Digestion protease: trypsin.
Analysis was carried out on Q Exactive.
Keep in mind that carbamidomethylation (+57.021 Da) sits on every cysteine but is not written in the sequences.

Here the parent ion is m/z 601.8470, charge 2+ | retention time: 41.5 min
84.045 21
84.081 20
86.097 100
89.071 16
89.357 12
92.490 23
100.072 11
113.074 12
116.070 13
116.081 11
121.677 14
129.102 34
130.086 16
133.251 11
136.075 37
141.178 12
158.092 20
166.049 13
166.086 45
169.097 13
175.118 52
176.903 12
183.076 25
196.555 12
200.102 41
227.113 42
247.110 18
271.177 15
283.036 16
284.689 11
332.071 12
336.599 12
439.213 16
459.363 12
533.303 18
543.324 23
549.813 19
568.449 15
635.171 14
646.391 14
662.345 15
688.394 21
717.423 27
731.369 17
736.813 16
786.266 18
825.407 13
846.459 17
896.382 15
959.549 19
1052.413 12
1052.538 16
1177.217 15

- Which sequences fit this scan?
  SRLEASSLALR (prob. 99%)

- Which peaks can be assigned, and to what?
  175.12 y1, 646.39 y6, 717.42 y7, 846.46 y8, 959.55 y9, 731.37 b7, 158.09 y1-NH3, 271.18 y2-NH3, 549.81 y10-NH3 2+, 227.11 b2-NH3, 84.05 E-H2O immonium, 86.10 L/I immonium

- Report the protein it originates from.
  IQ motif containing GTPase activating protein 2 (IQGAP2, A0A671TM12), residues 1131 to 1141.

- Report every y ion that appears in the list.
  y1, y6, y7, y8 and y9.